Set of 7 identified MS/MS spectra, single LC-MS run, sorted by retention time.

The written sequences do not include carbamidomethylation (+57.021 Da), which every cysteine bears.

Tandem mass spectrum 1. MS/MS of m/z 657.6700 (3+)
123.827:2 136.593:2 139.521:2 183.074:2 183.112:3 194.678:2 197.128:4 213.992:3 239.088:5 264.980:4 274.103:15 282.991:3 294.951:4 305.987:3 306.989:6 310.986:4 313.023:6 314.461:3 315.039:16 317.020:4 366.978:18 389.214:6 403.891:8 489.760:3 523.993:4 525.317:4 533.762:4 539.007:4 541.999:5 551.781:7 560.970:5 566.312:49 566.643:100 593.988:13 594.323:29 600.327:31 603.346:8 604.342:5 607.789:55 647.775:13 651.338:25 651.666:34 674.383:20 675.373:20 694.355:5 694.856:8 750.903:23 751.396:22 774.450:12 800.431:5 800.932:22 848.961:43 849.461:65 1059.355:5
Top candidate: GDTPVLDKGQ(+0.98)GEVATIANGK
Conf.: 0.90
Chemical formula: C83H139N23O32 | Theoretical neutral mass: 1969.9956 Da | Intensity explained: 43% | Residues whose order the peaks leave open: G1-D2, D7-V13, T15-I16, A17-K20
What each peak is:
- 274.103: b3
- 389.214: y4
- 566.643: y17+++
- 600.327: y18+++
- 603.346: y6
- 651.666: precursor-H2O+++
- 674.383: y7
- 694.856: y14++
- 751.396: y15++
- 800.932: y16++
- 849.461: y17++

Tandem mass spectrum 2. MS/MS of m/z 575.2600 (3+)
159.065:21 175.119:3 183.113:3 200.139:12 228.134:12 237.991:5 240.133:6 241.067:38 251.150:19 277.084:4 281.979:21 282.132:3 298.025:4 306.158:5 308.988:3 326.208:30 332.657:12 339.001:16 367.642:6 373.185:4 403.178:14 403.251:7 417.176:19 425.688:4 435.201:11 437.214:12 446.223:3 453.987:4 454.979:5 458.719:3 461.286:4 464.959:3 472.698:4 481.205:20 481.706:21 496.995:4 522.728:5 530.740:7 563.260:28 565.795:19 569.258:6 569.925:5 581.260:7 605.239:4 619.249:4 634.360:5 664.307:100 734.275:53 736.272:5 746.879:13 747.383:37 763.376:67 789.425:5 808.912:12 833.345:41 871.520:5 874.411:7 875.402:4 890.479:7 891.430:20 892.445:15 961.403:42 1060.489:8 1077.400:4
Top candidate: DSRN(+0.98)MEVQVTQEMR
Conf.: 0.99
Chemical formula: C67H114N22O27S2 | Theoretical neutral mass: 1722.7665 Da | Intensity explained: 60% | Residues whose order the peaks leave open: D1-M5
What each peak is:
- 175.119: y1
- 200.139: internal-VQ-CO
- 228.134: internal-VQ
- 282.132: y4++
- 306.158: y2
- 332.657: y5++
- 367.642: b6++
- 373.185: y6-H2O++
- 403.178: internal-RN(+0.98)M
- 417.176: b7++
- 435.201: y3
- 437.214: y7-H2O++
- 446.223: y7++
- 481.205: b8++
- 481.706: b8++ iso1
- 530.740: b9++
- 563.260: y4
- 569.258: precursor-H2O+++
- 581.260: b10++
- 605.239: b5
- 664.307: y5
- 734.275: b6
- 763.376: y6
- 833.345: b7
- 874.411: y7-NH3
- 891.430: y7
- 961.403: b8

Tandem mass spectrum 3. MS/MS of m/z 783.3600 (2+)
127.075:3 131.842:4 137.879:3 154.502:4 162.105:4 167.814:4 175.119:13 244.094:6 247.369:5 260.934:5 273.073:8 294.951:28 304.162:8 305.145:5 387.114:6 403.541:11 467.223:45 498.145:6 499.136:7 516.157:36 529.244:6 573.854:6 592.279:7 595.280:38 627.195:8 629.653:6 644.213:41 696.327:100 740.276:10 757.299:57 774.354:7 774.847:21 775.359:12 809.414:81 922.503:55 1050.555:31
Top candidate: (+42.01)-DDNEQLITQYER
Conf.: 0.90
Chemical formula: C65H100N18O27 | Theoretical neutral mass: 1564.7005 Da | Intensity explained: 84% | Residues whose order the peaks leave open: D1-D2
What each peak is:
- 175.119: y1
- 244.094: internal-NE
- 273.073: b2
- 304.162: y2
- 387.114: b3
- 467.223: y3
- 498.145: b4-H2O
- 499.136: b4-NH3
- 516.157: b4
- 595.280: y4
- 627.195: b5-NH3
- 644.213: b5
- 696.327: y5
- 740.276: b6-NH3
- 757.299: b6
- 774.354: precursor-H2O++
- 774.847: precursor-NH3++
- 809.414: y6
- 922.503: y7
- 1050.555: y8

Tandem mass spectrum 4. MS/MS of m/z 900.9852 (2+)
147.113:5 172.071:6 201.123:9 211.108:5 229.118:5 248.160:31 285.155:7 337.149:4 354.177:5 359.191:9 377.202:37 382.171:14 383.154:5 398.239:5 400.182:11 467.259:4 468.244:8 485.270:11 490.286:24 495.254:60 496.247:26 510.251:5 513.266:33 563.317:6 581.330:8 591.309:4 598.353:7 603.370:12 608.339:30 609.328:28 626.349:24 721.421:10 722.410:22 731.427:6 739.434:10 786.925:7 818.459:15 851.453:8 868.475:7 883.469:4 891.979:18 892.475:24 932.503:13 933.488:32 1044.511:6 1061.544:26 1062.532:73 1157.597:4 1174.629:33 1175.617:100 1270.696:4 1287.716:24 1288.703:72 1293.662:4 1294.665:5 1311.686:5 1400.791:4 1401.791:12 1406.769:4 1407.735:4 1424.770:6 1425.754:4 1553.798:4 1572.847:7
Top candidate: EVGNLLLEN(+0.98)SQLLETK
Conf.: 0.99
Chemical formula: C78H133N19O29 | Theoretical neutral mass: 1799.9517 Da | Intensity explained: 82% | Residues whose order the peaks leave open: E1-V2, G3-N4
What each peak is:
- 147.113: y1
- 172.071: internal-GN
- 201.123: a2
- 211.108: b2-H2O
- 229.118: b2
- 248.160: y2
- 285.155: internal-GNL
- 359.191: y3-H2O
- 377.202: y3
- 382.171: b4-H2O
- 383.154: b4-NH3
- 398.239: internal-GNLL
- 400.182: b4
- 485.270: a5
- 490.286: y4
- 495.254: b5-H2O
- 513.266: b5
- 598.353: a6
- 603.370: y5
- 608.339: b6-H2O
- 609.328: b6-NH3
- 626.349: b6
- 721.421: b7-H2O
- 722.410: b7-NH3
- 731.427: y6
- 739.434: b7
- 786.925: y14++
- 818.459: y7
- 851.453: b8-NH3
- 868.475: b8
- 891.979: precursor-H2O++
- 892.475: precursor-NH3++
- 933.488: y8
- 1044.511: y9-H2O
- 1062.532: y9
- 1157.597: y10-H2O
- 1175.617: y10
- 1270.696: y11-H2O
- 1288.703: y11
- 1293.662: b12-H2O
- 1294.665: b12-H2O iso1
- 1311.686: b12
- 1401.791: y12
- 1407.735: b13-NH3
- 1424.770: b13
- 1553.798: b14
- 1572.847: y14

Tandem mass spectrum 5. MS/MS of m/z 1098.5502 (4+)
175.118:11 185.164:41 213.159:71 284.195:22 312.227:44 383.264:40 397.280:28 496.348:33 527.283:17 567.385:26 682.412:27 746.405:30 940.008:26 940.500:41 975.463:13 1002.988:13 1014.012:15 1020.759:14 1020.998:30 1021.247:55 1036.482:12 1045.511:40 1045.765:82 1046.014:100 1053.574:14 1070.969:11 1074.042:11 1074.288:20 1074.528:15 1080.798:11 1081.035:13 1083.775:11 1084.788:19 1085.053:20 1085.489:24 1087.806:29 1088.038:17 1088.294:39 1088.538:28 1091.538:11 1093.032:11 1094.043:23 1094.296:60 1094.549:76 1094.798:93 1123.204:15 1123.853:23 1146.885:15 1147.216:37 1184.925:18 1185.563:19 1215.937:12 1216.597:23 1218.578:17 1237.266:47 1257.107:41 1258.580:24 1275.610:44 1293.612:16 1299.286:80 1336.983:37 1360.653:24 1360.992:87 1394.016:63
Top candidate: VLVALADGTLAIFHRGEDGQWDLSNYHLMDLGHPHHSIR
Conf.: 0.90
Chemical formula: C196H296N58O56S | Theoretical neutral mass: 4390.1818 Da | Intensity explained: 70% | Residues whose order the peaks leave open: V1-L2, G8-L10, I12-F13, H14-D18, G19-D22, L23-D30, G32-H33, P34-I38
What each peak is:
- 175.118: y1
- 185.164: a2
- 213.159: b2
- 284.195: internal-LVA
- 312.227: b3
- 383.264: b4
- 397.280: internal-LVAL
- 496.348: b5
- 527.283: y9++
- 567.385: b6
- 682.412: b7
- 746.405: y6
- 940.008: b18++
- 940.500: y8
- 1014.012: y17++
- 1036.482: y26+++
- 1045.511: y37++++
- 1045.765: y37++++ iso1
- 1046.014: y37++++ iso2
- 1053.574: y9
- 1094.043: precursor-H2O++++
- 1094.296: precursor-NH3++++
- 1094.549: precursor-NH3++++ iso1
- 1094.798: precursor-NH3++++ iso2
- 1123.204: y28+++
- 1146.885: y29+++
- 1147.216: y29+++ iso1
- 1215.937: b33+++
- 1237.266: y32+++
- 1257.107: y21++
- 1275.610: y33+++
- 1299.286: y34+++
- 1336.983: y35+++
- 1360.653: y36+++
- 1360.992: y36+++ iso1

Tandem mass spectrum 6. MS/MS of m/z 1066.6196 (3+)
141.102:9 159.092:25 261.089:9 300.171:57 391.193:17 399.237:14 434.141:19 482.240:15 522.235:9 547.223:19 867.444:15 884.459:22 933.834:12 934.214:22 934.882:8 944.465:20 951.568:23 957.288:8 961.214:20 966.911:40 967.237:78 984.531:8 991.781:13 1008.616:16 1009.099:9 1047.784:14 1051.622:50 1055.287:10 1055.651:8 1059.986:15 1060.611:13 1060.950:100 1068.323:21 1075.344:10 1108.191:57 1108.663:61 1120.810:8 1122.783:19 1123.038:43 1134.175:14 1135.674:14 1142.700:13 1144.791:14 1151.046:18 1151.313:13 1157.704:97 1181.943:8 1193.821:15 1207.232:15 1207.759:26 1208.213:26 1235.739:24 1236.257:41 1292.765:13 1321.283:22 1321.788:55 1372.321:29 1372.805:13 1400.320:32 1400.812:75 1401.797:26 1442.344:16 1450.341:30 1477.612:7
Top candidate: LWVGTGNGVVISIPLTETVVLHRGQLLGLR
Conf.: 0.90
Chemical formula: C146H245N41O39 | Theoretical neutral mass: 3196.8448 Da | Intensity explained: 41% | Residues whose order the peaks leave open: L1-W2, G4-T5, V10-I11, S12-I13, P14-R30
What each peak is:
- 159.092: W immonium
- 300.171: b2
- 399.237: b3
- 867.444: b9-NH3
- 884.459: b9
- 951.568: y17++
- 1051.622: y19++
- 1060.611: precursor-H2O+++
- 1060.950: precursor-NH3+++
- 1157.704: y21++
- 1207.232: y22++
- 1235.739: y23++
- 1292.765: y24++
- 1321.283: y25++
- 1321.788: y25++ iso1
- 1400.320: y27++
- 1400.812: y27++ iso1

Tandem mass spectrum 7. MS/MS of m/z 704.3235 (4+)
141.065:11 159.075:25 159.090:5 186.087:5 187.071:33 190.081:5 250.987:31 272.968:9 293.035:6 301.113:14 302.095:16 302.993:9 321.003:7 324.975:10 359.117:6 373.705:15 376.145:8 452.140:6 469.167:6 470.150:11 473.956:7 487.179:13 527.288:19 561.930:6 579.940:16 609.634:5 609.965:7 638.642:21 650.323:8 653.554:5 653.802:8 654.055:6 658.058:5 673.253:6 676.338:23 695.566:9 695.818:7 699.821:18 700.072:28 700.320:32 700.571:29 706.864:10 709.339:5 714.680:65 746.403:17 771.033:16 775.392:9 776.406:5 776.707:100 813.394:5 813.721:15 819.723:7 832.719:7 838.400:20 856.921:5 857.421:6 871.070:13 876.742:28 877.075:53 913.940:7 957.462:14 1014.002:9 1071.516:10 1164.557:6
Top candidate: GEDGQWDLSNYHLMDLGHPHHSIR
Conf.: 0.99
Chemical formula: C122H176N38O38S | Theoretical neutral mass: 2813.2728 Da | Intensity explained: 74% | Residues whose order the peaks leave open: G1-E2, M14-D15, L16-H18, P19-R24
What each peak is:
- 159.075: a2
- 159.090: W immonium
- 186.087: internal-GQ
- 187.071: b2
- 301.113: internal-DGQ
- 302.095: b3
- 359.117: b4
- 373.705: y6++
- 469.167: b5-H2O
- 470.150: b5-NH3
- 487.179: b5
- 527.288: y9++
- 609.634: y15+++
- 609.965: y15+++ iso1
- 638.642: y16+++
- 650.323: y11++
- 673.253: b6
- 676.338: y17+++
- 699.821: precursor-H2O++++
- 700.072: precursor-NH3++++
- 700.320: precursor-NH3++++ iso1
- 700.571: precursor-NH3++++ iso2
- 706.864: y12++
- 714.680: y18+++
- 746.403: y6
- 775.392: y13++
- 776.707: y19+++
- 838.400: y21+++
- 856.921: y14++
- 857.421: y14++ iso1
- 876.742: y22+++
- 877.075: y22+++ iso1
- 913.940: y15++
- 957.462: y16++
- 1014.002: y17++
- 1071.516: y18++
- 1164.557: y19++

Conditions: The sample derives from Homo sapiens. Proteolysis was carried out with trypsin. Method used for fragmentation: HCD.